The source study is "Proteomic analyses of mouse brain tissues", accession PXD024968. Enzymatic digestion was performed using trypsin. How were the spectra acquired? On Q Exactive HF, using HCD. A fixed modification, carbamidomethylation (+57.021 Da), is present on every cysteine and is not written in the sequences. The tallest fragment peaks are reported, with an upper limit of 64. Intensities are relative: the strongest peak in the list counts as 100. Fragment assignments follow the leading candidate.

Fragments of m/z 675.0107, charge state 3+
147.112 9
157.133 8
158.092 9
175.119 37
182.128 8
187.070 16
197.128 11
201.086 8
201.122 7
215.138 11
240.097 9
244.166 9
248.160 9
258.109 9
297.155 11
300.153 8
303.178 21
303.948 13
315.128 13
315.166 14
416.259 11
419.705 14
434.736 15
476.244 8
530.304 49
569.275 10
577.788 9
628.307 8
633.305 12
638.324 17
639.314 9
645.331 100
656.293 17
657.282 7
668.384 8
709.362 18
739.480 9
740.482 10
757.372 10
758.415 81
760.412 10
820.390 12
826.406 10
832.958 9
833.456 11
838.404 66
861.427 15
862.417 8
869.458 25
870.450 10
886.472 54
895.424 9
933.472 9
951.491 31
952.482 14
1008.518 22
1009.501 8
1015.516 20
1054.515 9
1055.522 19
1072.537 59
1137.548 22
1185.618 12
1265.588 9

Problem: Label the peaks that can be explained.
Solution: 175.12 is y1 | 303.18 is y2 | 416.26 is y3 | 530.30 is y4 | 645.33 is y5 | 758.42 is y6 | 886.47 is y7 | 1015.52 is y8 | 1072.54 is y9 | 1185.62 is y10 | 638.32 is b6 | 709.36 is b7 | 838.40 is b8 | 419.71 is b8(2+) | 951.49 is b9 | 476.24 is b9(2+) | 1008.52 is b10 | 1137.55 is b11 | 569.28 is b11(2+) | 633.31 is b12(2+) | 158.09 is y1-17 | 628.31 is y5-17 | 434.74 is y7-18(2+) | 1054.52 is y9-18 | 820.39 is b8-18 | 933.47 is b9-18 | 187.07 is internal AD | 201.09 is internal AE | 240.10 is internal EQ-18 | 258.11 is internal EQ | 300.15 is internal VAE | 315.13 is internal GEQ

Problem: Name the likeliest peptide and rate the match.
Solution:
1) KHADSVAELGEQIDNLQR (near certain)

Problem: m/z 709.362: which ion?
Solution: The ion observed at m/z 709.362 is b7. It represents the first 7 residues (KHADSVA), charge 1+.

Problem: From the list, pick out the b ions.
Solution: b6, b7, b8, b9, b10, b11 and b12.

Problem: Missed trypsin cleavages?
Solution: Uncut after K1; total 1.

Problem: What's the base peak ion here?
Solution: m/z 645.331 is y5: the last 5 residues (DNLQR), charge 1+.